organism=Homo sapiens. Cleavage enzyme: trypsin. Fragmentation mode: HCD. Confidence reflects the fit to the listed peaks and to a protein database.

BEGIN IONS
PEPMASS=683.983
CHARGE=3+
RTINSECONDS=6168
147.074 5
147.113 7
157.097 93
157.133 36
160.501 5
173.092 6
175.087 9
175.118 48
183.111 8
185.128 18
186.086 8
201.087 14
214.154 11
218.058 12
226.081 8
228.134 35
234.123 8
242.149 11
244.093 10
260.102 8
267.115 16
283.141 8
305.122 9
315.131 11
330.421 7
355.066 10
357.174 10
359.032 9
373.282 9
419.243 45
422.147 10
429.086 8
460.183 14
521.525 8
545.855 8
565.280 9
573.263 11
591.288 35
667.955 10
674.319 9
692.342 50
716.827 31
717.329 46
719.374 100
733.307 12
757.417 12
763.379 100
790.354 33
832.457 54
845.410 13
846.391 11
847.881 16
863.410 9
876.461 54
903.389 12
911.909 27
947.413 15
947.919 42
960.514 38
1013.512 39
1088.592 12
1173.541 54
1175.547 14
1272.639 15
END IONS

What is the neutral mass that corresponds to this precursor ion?
2048.927 Da, i.e. (m/z − 1.00728) × 3.

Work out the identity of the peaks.
y1 at 175.118, y3 at 419.243, y5 at 591.288, y6 at 692.342, y7 at 763.379, y8 at 876.461, y9 at 1013.512, y10 at 1173.541, y11 at 1272.639, y12^2+ at 716.827, y13^2+ at 790.354, y15^2+ at 911.909, y16^2+ at 947.413, b1 at 157.097, b2 at 228.134, b3 at 357.174, y6-H2O at 674.319, y15-NH3^2+ at 903.389, internal-LA-CO at 157.133, internal-AT at 173.092, internal-LA at 185.128, internal-AE at 201.087, internal-EN-H2O at 226.081, internal-EN at 244.093, internal-AEN at 315.131, internal-NFC[Carbamidomethyl] at 422.147, y12^2+ 13C at 717.329

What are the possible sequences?
[Carbamyl]-LAENFC[Carbamidomethyl]VC[Carbamidomethyl]HLATGDMLR - 99%

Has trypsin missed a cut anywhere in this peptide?
The peptide contains none.

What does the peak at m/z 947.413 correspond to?
What appears at m/z 947.413 is y16^2+, namely the last 16 residues (AENFCVCHLATGDMLR), charge 2+.